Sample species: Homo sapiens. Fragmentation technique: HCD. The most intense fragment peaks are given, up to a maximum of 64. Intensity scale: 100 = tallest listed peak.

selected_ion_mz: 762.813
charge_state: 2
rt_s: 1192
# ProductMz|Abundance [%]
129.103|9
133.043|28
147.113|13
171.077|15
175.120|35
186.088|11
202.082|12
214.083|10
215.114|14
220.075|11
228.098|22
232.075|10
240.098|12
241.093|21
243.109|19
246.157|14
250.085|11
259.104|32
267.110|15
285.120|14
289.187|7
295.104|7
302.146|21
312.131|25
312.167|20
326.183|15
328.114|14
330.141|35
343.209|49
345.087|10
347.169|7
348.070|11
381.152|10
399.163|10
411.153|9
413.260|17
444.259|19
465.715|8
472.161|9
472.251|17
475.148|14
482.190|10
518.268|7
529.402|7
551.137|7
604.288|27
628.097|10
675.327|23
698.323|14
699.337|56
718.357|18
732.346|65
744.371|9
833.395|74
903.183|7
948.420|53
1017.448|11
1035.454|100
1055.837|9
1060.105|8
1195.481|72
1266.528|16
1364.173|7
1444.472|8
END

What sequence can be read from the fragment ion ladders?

Converting the precursor at m/z 762.813 (2+) to neutral mass gives 1523.611 Da.

Here is the y series, read from the C-terminus and starting from water plus a proton (19.018):
y1 175.120: +156.102 = R
y2 246.157: +71.037 = A
y3 343.209: +97.052 = P
y4 444.259: +101.050 = T
y5 604.288: +160.029 = C(+57.02)
y6 675.327: +71.039 = A
y7 732.346: +57.019 = G
y8 833.395: +101.049 = T
y9 948.420: +115.025 = D
y10 1035.454: +87.034 = S
y11 1195.481: +160.027 = C(+57.02)
y12 1266.528: +71.047 = A
Step from the last y ion to MH+: 258.09 = possibly E + E

In the b series, reading runs from the N-terminus and begins at a proton (1.007):
b(n) 202.082: +201.075 = a gap (could be N + S, in either order)
b(n) 259.104: +57.022 = G
b(n) 330.141: +71.037 = A

That gives [201.075]GAC[Carbamidomethyl]SDTGAC[Carbamidomethyl]TPAR; these steps do not settle the rest.

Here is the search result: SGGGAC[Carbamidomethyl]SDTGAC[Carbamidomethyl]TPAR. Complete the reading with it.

201.075: SGG, 201.075 by calculation
Peptide mass: 1523.609 Da (calculated).

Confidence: high
Peak annotations:
  133.04 C(cam) immonium
  175.12 y1+
  186.09 int(GGA)
  202.08 b3+
  232.08 int(AC[Carbamidomethyl])
  241.09 b4-H2O+
  243.11 int(GGGA)
  246.16 y2+
  259.10 b4+
  302.15 a5+
  312.13 b5-H2O+
  326.18 y3-NH3+
  330.14 b5+
  343.21 y3+
  444.26 y4+
  465.72 y9-H2O++
  472.16 b6-H2O+
  604.29 y5+
  675.33 y6+
  732.35 y7+
  833.40 y8+
  948.42 y9+
  1017.45 y10-H2O+
  1035.45 y10+
  1195.48 y11+
  1266.53 y12+